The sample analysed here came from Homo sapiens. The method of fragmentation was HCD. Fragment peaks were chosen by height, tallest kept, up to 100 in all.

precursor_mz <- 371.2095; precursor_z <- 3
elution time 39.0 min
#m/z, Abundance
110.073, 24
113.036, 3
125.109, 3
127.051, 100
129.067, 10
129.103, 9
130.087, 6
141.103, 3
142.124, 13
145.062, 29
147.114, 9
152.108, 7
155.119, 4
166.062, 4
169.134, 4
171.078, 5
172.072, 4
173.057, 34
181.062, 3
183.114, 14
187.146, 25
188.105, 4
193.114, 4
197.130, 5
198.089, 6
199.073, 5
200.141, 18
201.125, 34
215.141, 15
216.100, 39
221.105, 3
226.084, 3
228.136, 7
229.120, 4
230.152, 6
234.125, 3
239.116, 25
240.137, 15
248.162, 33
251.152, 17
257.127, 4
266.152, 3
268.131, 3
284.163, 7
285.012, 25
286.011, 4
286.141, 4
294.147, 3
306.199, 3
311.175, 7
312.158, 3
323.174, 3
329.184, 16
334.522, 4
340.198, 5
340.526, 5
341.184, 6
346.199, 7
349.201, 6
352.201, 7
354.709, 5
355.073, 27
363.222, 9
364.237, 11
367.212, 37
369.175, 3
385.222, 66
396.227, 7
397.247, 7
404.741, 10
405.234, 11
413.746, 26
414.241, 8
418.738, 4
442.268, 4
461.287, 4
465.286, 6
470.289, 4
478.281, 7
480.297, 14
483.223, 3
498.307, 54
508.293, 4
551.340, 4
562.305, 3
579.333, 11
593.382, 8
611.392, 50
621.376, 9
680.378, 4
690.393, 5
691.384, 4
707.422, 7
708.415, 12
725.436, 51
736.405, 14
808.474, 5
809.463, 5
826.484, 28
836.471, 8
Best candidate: GDLTNLIHTK, firm, 99%
Mods: none; Calculated mass: 1110.6033 Da; Matched intensity: 67%; Backbone bonds with an ion: 9 of 9; Residues the ladder does not order: none
Annotated peaks: 147.11 [y1 +K]; 248.16 [y2 +T]; 385.22 [y3 +H]; 193.11 [y3^2+]; 498.31 [y4 +I]; 611.39 [y5 +L]; 306.20 [y5^2+]; 725.44 [y6 +N]; 363.22 [y6^2+]; 826.48 [y7 +T]; 413.75 [y7^2+]; 470.29 [y8^2+ +L]; 352.20 [y9^3+ +D]; 173.06 [b2 +GD]; 286.14 [b3 +L]; 129.10 [y1-H2O]; 130.09 [y1-NH3]; 230.15 [y2-H2O]; 367.21 [y3-H2O]; 480.30 [y4-H2O]; 593.38 [y5-H2O]; 707.42 [y6-H2O]; 708.42 [y6-NH3]; 354.71 [y6-NH3^2+]; 808.47 [y7-H2O]; 809.46 [y7-NH3]; 404.74 [y7-H2O^2+]; 405.23 [y7-NH3^2+]; 461.29 [y8-H2O^2+]; 268.13 [b3-H2O]; 369.18 [b4-H2O]; 483.22 [b5-H2O]; 145.06 [a2]; 187.15 [int. LT-CO]; 188.11 [int. TN-CO]; 197.13 [int. LT-H2O]; 198.09 [int. TN-H2O]; 200.14 [int. NL-CO]; 201.13 [int. DL-CO]; 215.14 [int. LT]; 216.10 [int. TN]; 221.11 [int. HT-H2O]; 228.14 [int. NL]; 229.12 [int. DL]; 239.12 [int. HT]; 251.15 [int. IH]; 311.18 [int. LTN-H2O]; 329.18 [int. LTN]; 364.24 [int. LIH]; 442.27 [int. LTNL]; 465.29 [int. LIHT]; 478.28 [int. NLIH]; 110.07 [immonium H]